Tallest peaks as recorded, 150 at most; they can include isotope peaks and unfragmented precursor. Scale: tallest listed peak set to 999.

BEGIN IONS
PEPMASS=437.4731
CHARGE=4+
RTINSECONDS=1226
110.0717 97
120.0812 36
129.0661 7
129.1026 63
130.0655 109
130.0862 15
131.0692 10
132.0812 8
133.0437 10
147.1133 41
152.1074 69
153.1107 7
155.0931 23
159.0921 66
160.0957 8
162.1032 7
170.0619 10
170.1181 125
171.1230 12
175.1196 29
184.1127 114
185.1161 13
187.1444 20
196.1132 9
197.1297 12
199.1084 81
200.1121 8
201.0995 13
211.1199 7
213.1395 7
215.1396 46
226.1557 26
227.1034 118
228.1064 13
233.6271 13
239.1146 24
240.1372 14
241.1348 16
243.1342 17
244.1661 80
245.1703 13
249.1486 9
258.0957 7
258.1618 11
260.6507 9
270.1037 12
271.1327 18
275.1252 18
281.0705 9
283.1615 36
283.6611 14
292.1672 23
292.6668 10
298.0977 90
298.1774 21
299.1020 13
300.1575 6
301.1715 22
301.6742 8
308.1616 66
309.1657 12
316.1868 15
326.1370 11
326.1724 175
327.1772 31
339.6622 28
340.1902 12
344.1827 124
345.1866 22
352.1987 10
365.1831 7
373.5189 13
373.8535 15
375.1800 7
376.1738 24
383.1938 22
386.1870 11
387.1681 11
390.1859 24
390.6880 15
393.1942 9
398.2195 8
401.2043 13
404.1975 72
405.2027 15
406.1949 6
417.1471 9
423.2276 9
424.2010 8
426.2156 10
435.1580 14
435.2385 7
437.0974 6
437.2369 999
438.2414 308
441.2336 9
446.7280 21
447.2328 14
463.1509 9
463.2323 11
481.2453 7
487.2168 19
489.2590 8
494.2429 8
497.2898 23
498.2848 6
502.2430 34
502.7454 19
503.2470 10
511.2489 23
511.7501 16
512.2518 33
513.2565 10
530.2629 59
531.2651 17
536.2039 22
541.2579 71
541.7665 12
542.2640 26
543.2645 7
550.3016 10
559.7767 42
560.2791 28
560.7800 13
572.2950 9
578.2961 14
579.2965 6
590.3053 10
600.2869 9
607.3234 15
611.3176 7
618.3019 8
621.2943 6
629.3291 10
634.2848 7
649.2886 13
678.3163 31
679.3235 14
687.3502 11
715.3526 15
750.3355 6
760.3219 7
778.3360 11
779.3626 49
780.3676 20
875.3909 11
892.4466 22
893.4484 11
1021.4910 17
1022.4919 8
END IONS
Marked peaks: 110.0717: imm(H); 129.1026: y1-H2O; 130.0862: y1-NH3; 133.0437: imm(C(cam)); 147.1133: y1; 159.0921: imm(W); 160.0957: imm(W) M+1; 226.1557: y2-H2O; 244.1661: y2; 245.1703: y2 M+1; 271.1327: y4++; 316.1868: a2; 326.1724: b2-H2O; 327.1772: b2-H2O M+1; 339.6622: y5++; 340.1902: internal PEI; 344.1827: b2; 345.1866: b2 M+1; 352.1987: internal ITH; 373.5189: y9+++; 373.8535: y9+++ M+1; 376.1738: internal THH; 386.1870: y3-H2O; 387.1681: y3-NH3; 390.1859: y6++; 390.6880: y6++ M+1; 404.1975: y3; 405.2027: y3 M+1; 435.1580: internal HHC[+57.0215]; 441.2336: internal PEIT; 446.7280: y7++; 447.2328: y7++ M+1; 481.2453: internal EITH; 489.2590: internal ITHH; 502.2430: y8-H2O++; 502.7454: y8-H2O++ M+1; 503.2470: y8-H2O++ M+2; 511.2489: y8++; 511.7501: y8++ M+1; 512.2518: b3-H2O; 513.2565: b3-H2O M+1; 530.2629: b3; 531.2651: b3 M+1; 536.2039: internal THHC[+57.0215]; 541.2579: y4; 542.2640: y4 M+1; 543.2645: y4 M+2; 559.7767: y9++; 560.2791: y9++ M+1; 560.7800: y9++ M+2; 578.2961: internal PEITH; 579.2965: internal PEITH M+1; 611.3176: b4-H2O; 629.3291: b4; 678.3163: y5; 679.3235: y5 M+1; 715.3526: internal PEITHH; 779.3626: y6; 780.3676: y6 M+1; 892.4466: y7; 893.4484: y7 M+1; 1021.4910: y8; 1022.4919: y8 M+1
What it could be:
1. EK[+86.0368]WVPEITHHC[+57.0215]PK (confidence 90%)
PTMs: hydroxyisobutyrylation on K2 and carbamidomethylation on C11; Precursor mass error: +4.2 ppm; Share of listed intensity explained: 37%; Bond coverage: 11 of 12; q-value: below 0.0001; From protein: Cell division control protein 42 homolog (Cdc42, P60766); Position in protein: 95-107; Protein's organism: Mus musculus; Precursor neutral mass: 1745.863 Da; Order not shown by the fragments: E1-K2

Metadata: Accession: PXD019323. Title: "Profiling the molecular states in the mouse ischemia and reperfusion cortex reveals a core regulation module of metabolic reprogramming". Derived from Mus musculus. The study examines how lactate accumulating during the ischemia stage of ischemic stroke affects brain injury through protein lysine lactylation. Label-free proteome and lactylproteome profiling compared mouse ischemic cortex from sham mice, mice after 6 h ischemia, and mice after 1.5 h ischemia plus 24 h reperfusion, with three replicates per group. Digestion was done with trypsin. Mass spectrometer: Q Exactive Plus. Fragmentation method: HCD.